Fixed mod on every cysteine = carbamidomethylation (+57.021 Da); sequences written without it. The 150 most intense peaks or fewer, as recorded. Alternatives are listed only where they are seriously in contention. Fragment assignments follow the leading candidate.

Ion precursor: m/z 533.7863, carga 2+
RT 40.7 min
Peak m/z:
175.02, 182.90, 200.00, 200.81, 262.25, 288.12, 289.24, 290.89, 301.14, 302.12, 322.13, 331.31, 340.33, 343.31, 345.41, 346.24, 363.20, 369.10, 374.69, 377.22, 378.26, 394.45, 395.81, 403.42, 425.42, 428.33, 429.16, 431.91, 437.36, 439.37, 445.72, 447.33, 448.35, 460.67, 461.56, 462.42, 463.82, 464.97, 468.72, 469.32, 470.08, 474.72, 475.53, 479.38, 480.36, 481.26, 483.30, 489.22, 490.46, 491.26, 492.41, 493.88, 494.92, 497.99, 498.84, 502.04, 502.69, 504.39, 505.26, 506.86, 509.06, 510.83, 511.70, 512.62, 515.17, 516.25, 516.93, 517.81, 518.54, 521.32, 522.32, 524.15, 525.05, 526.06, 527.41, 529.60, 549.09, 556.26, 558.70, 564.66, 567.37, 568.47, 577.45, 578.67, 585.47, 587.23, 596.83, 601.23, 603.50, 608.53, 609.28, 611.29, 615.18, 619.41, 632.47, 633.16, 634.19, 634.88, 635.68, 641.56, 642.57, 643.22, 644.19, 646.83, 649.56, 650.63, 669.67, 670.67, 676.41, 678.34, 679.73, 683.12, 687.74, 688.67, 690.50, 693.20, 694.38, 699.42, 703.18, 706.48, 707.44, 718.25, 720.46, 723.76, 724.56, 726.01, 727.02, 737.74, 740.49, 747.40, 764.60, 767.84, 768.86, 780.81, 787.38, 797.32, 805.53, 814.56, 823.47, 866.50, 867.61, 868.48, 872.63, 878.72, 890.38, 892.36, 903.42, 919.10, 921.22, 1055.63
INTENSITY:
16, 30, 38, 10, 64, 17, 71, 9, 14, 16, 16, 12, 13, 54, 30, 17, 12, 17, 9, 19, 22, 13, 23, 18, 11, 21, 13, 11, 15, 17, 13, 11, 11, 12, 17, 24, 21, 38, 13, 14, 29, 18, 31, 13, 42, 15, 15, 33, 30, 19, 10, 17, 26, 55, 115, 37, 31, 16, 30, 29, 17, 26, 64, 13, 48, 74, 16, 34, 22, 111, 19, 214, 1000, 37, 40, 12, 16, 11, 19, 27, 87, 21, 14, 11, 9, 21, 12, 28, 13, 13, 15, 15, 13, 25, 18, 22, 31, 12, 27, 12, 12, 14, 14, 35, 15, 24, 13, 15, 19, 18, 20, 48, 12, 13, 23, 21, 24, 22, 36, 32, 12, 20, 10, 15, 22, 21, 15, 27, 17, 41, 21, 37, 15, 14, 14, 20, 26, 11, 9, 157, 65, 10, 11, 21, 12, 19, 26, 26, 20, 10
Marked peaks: 262.25 y_2; 343.31 b_3; 690.50 b_6; 805.53 b_7; 525.05 p-H2O^2
Rank 1: RVSFSIDSR - tentative
Neutral mass: 1065.558 Da

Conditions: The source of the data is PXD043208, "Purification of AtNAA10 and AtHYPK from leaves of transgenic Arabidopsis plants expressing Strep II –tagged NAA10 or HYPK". Biological source: Arabidopsis thaliana. Experimental condition: material: leaf; time: 6 weeks after germination; medium: soil, short-day; extract: Strep-Tactin XT affinity pull-down eluate. Digestion was done with trypsin. Fragmentation was carried out by CID, with Q Exactive HF as the instrument. Fragment masses are of low resolution, good to about 0.5 m/z.